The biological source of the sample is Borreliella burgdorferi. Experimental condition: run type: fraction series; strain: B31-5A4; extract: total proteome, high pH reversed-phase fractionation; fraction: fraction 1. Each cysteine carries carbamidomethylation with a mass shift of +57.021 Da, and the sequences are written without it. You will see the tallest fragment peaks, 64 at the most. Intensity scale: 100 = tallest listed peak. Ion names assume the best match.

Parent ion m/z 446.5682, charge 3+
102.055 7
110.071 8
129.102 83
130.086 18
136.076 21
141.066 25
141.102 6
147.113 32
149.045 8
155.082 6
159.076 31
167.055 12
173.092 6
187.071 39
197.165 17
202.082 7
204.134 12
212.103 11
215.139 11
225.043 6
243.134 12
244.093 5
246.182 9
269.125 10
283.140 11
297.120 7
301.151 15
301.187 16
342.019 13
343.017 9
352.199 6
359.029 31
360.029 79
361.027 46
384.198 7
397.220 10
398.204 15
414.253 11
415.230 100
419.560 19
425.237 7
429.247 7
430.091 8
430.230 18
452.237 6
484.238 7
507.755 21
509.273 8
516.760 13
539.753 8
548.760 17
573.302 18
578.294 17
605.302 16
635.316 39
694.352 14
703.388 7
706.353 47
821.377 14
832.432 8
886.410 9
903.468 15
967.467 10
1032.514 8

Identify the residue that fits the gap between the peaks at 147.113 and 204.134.
The observed gap, 57.021, agrees with the residue mass of glycine (G), 57.021.

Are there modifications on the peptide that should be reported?
Yes, the following: oxidation on M6.

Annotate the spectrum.
147.113 (y1), 204.134 (y2), 301.187 (y3), 384.198 (y6^2+), 967.467 (y8), 484.238 (y8^2+), 548.760 (y9^2+), 605.302 (y10^2+), 129.102 (y1-H2O), 130.086 (y1-NH3), 703.388 (y6-CH4SO), 352.199 (y6-CH4SO^2+), 832.432 (y7-CH4SO), 903.468 (y8-CH4SO), 452.237 (y8-CH4SO^2+), 1032.514 (y9-CH4SO), 516.760 (y9-CH4SO^2+), 539.753 (y9-H2O^2+), 573.302 (y10-CH4SO^2+), 425.237 (b4-NH3), 102.055 (Imm-E), 136.076 (Imm-Y)

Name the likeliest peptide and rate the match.
KIEAEM[Oxidation]RYPGK, probability 0.99

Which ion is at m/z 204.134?
The signal at m/z 204.134 is annotated y2: the last 2 residues (GK), charge 1+.